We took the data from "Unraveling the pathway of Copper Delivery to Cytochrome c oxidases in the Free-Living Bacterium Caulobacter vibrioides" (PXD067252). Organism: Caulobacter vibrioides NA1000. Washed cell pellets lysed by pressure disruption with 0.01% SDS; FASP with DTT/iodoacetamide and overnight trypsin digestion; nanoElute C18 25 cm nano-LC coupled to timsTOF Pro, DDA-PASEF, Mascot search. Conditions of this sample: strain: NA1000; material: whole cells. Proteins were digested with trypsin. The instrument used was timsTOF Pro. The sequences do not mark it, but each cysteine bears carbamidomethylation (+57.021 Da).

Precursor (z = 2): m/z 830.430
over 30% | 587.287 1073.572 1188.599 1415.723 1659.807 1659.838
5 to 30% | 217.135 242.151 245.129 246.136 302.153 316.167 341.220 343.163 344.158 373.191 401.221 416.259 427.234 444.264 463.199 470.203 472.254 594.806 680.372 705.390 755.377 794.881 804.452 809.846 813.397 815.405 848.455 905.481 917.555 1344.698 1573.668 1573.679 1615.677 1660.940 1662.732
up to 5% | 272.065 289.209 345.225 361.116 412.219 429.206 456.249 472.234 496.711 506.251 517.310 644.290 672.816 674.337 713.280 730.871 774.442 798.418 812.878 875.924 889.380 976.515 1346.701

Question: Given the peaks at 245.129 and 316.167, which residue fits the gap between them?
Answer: Delta = 71.038; match: alanine (A) (residue mass 71.037).

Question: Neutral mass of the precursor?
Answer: The calculation (m/z − 1.00728) × 2 returns 1658.845 Da.

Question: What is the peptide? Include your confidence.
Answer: MIAGVDPAGPAYTAGLR
Chance of being right: 99%

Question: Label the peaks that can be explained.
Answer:
217.135: a2
242.151: internal-IAG
245.129: b2
316.167: b3
341.220: internal-IAGV
343.163: internal-AGVD
345.225: y3
373.191: b4
416.259: y4
444.264: a5
472.254: b5
517.310: y5
587.287: b6
594.806: y12(2+)
680.372: y6
755.377: b8
848.455: y8
905.481: y9
976.515: y10
1073.572: y11
1188.599: y12
1344.698: y14
1415.723: y15

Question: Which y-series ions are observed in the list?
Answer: y3, y4, y5, y6, y8, y9, y10, y11, y12, y14 and y15.

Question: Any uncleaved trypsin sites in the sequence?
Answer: No.

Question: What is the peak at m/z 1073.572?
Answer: The peak at m/z 1073.572 comes from y11, that is, the last 11 residues (PAGPAYTAGLR), charge 1+.

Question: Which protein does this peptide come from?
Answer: PDZ domain trypsin-like serine protease (CCNA_03396, A0A0H3CET4), residues 490 to 506.